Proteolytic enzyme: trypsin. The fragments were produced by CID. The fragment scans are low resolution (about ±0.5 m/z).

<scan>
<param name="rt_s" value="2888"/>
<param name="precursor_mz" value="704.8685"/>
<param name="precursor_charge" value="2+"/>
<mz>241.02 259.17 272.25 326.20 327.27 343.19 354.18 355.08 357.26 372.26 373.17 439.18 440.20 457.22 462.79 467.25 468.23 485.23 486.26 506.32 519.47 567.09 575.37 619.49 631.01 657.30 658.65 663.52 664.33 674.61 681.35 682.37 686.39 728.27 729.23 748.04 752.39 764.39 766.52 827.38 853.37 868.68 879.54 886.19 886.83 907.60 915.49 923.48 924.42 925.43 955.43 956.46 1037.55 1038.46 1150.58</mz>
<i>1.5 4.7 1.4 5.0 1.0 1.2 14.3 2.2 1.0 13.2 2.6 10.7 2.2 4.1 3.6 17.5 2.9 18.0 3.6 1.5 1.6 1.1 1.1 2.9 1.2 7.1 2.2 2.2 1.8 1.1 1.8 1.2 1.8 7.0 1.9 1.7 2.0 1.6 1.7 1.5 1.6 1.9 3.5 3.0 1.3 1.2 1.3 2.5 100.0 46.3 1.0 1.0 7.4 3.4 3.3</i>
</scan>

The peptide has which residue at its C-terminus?
Lysine, i.e. K.

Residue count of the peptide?
The peptide has 12 residues.

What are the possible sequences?
EEIIPVAPEYDK(+6)
P(correct): 99%
Also possible: none close

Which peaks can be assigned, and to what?
259.17: b2
354.18: b3-H2O
372.26: b3
373.17: b3 13C
457.22: a4
462.79: y8(2+)
467.25: b4-H2O
485.23: b4
486.26: b4 13C
657.30: y5
728.27: y6
729.23: y6 13C
924.42: y8
925.43: y8 13C
1037.55: y9
1038.46: y9 13C
1150.58: y10

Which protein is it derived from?
Medium-chain specific acyl-CoA dehydrogenase, mitochondrial (Acadm, P45952), residues 58 to 69.

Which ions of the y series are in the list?
y5, y6, y8, y9 and y10.

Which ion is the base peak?
The annotation at m/z 924.42 is y8, which stands for the last 8 residues (PVAPEYDK), charge 1+.